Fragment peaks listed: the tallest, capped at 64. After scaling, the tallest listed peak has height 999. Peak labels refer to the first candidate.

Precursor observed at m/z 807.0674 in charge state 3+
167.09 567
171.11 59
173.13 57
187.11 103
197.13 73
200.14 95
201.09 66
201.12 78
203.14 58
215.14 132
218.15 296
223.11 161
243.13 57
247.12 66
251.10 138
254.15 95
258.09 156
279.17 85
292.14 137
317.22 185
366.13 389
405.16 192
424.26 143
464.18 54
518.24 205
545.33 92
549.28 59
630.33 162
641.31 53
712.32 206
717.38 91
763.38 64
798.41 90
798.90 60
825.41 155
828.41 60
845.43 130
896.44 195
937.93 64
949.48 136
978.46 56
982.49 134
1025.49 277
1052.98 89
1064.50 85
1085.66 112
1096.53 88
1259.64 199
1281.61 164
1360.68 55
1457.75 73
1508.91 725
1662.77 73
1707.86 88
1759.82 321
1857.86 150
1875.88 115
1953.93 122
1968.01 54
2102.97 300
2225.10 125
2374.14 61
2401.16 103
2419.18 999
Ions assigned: 167.09 is a1, 171.11 is internal IG, 200.14 is y2-H2O, 201.09 is internal AE, 201.12 is y2-NH3, 215.14 is internal EI-CO, 218.15 is y2, 243.13 is internal EI, 258.09 is internal PC[Carbamidomethyl], 292.14 is b2, 317.22 is y3, 405.16 is internal PC[Carbamidomethyl]F, 518.24 is internal PC[Carbamidomethyl]FI, 545.33 is y5, 641.31 is y12++, 712.32 is b5, 717.38 is y7, 825.41 is b6, 828.41 is y8-NH3, 845.43 is y8, 896.44 is b7, 937.93 is b16++, 982.49 is y9, 1025.49 is b8, 1096.53 is y10, 1281.61 is y12, 1707.86 is y16, 1759.82 is b15, 1857.86 is b16-NH3, 1968.01 is y18, 2102.97 is b18, 2225.10 is y20, 2419.18 is precursor
Candidates:
- H[Carbamidomethyl]PC[Carbamidomethyl]FIIAEIGQNHQGDIDVAK, 0.50
- [Carbamidomethyl]-HPC[Carbamidomethyl]FIIAEIGQNHQGDIDVAK, 0.35
The fragments leave the site open.
From protein: N-acetylneuraminate-9-phosphate synthase (Nans, Q99J77)
Protein positions: 17-37

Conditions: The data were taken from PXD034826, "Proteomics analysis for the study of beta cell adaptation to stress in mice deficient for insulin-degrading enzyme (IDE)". The specimen is from Mus musculus. Sample details: strain: NOD; material: pancreatic islets. Digestion protease: trypsin. MS used: timsTOF. Fragment peaks have been charge-reduced to 1+ wherever their charge could be determined.